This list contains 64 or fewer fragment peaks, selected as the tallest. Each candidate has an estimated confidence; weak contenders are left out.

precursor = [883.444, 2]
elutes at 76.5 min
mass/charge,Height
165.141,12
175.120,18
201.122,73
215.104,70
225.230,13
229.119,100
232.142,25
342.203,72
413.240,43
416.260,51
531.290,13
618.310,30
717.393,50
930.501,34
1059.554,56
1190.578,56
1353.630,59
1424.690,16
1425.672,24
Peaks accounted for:
  175.120 y1+
  201.122 a2+
  229.119 b2+
  232.142 y2+
  342.203 b3+
  413.240 b4+
  416.260 y4+
  531.290 y5+
  618.310 y6+
  717.393 y7+
  930.501 y9+
  1059.554 y10+
  1190.578 y11+
  1353.630 y12+
  1424.690 y13+
What it could be:
1) DLLAYMENVVSDALGR	0.99
PTMs: none
Formula: C76H124N20O26S
Calculated mass: 1764.8716 Da
Intensity explained: 86%
Source protein: HTH-type transcriptional regulator MmpR5 (mmpR5, I6Y8F7)
Taxon: Mycobacterium tuberculosis
Observed mass: 1764.873 Da
Residues the ladder does not order: D1-L2, N8-V9, A13-L14

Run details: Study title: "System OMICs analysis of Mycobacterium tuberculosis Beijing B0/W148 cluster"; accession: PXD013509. The specimen is from Mycobacterium tuberculosis. Sample details: material: cells; medium: Middlebrook 7H9 with OADC; extract: whole-cell lysate, in-gel trypsin digest. Digestion enzyme: trypsin. Which instrument? Q Exactive.